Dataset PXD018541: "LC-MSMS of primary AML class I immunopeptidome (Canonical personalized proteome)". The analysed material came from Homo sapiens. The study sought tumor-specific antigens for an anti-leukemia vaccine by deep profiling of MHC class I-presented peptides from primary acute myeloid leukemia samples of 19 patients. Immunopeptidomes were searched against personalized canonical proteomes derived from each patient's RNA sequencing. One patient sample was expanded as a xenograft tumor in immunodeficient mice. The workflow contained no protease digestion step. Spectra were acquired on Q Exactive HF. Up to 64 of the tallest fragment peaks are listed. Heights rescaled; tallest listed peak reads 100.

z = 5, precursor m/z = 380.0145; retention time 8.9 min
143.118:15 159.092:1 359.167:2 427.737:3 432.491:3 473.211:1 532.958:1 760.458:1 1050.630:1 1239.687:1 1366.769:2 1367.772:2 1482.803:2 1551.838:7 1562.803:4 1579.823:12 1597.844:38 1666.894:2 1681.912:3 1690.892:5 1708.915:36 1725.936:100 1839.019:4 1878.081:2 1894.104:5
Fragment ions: 1367.772 -> y11, 1482.803 -> y12, 1725.936 -> y14, 1839.019 -> y15, 1050.630 -> y9-NH3, 1708.915 -> y14-NH3, 143.118 -> a2, 359.167 -> SRD internal, 473.211 -> SRDN internal, 159.092 -> imm. W
Candidate sequences:
1. GISRDNWHKRRKTGGK, fairly high, 90%
Calculated monoisotopic mass: 1895.0350 Da
Precursor mass error: +0.6 ppm
Species: Homo sapiens
Measured neutral mass: 1895.036 Da